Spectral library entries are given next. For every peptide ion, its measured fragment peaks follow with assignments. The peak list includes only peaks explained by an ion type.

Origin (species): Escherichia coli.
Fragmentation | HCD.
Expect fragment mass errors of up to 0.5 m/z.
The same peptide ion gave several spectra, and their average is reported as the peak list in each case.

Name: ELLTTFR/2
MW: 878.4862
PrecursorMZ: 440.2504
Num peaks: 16
175.09 28 y1
215.09 80 a2
225.13 10 b2-H2O
243.16 15 b2
305.16 16 y2-NH3
322.14 17 y2
406.22 5 y3-NH3
423.28 47 y3
424.13 3 y3 13C
506.31 6 y4-H2O
524.34 100 y4
525.19 11 y4 13C
619.33 13 y5-H2O
637.33 83 y5
638.41 9 y5 13C
750.49 5 y6
Conf.: very strong

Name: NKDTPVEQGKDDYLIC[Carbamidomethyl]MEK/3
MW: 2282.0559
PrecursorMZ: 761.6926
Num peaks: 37
225.18 15 b2-H2O
226.16 53 b2-NH3
243.20 32 b2
258.19 25 y2-H2O
276.21 27 y2
340.16 13 b3-H2O
358.23 25 b3
407.24 32 y3
442.24 14 b4-NH3
459.27 25 b4
567.32 86 y4
568.26 24 y4 13C
655.39 14 b6
680.37 54 y5
681.38 23 y5 13C
686.58 15 y11²⁺
741.59 18 y12-H2O²⁺
756.47 15 a7
784.55 15 b7
793.51 30 y6
794.51 14 y6 13C
815.13 29 y13²⁺
864.66 13 y14²⁺
913.11 100 y15²⁺
954.59 15 y16-H2O²⁺
956.50 33 y7
957.47 19 y7 13C
963.76 57 y16²⁺
1012.12 18 y17-H2O²⁺
1021.20 65 y17²⁺
1071.55 30 y8
1072.49 21 y8 13C
1186.55 54 y9
1187.56 33 y9 13C
1371.63 44 y11
1372.63 32 y11 13C
1482.68 17 y12-NH3
Conf.: very strong

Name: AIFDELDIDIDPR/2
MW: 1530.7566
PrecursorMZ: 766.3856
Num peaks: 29
120.18 5 F immonium
157.04 26 a2 or y1-H2O
175.14 5 y1
185.13 17 b2
255.05 5 y2-NH3
272.16 100 y2
314.17 3 b3-H2O
332.15 3 b3
429.19 5 b4-H2O
447.27 4 b4
500.41 3 y4
548.28 2 a5
558.26 2 b5-H2O
576.31 4 b5
615.32 10 y5
689.41 2 b6
728.39 10 y6
729.47 2 y6 13C
804.31 5 b7
843.41 23 y7
844.44 6 y7 13C
956.54 16 y8
957.45 4 y8 13C
1085.52 10 y9
1086.57 4 y9 13C
1200.56 15 y10
1201.50 2 y10 13C
1347.60 13 y11
1348.62 4 y11 13C
Conf.: very strong